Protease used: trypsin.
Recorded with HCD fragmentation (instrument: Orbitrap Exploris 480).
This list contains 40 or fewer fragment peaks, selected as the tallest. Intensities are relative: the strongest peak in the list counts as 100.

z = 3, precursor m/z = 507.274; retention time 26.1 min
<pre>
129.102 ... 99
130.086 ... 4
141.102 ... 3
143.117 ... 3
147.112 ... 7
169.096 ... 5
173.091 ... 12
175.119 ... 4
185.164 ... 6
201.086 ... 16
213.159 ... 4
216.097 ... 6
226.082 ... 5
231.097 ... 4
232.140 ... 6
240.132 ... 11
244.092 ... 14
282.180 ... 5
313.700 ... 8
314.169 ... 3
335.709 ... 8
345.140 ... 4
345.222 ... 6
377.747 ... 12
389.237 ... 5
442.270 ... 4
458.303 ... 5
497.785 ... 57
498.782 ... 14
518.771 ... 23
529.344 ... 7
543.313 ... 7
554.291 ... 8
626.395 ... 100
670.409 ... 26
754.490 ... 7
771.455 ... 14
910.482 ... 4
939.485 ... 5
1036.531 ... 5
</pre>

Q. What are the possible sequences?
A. AEIVAPSTAHPALDK
How sure: 0.99
Close rivals: none found

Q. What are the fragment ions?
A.
mz,ion
129.102,y1-H2O
130.086,y1-NH3
147.112,y1
173.091,a2
201.086,b2
314.169,b3
518.771,y10^2
543.313,y5
554.291,y11^2
939.485,y9
1036.531,y10

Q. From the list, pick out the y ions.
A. y1, y5, y9, y10 and y11.

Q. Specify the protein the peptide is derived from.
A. sphinganine-1-phosphate aldolase (spl-3, Q966E7), residues 228 to 242.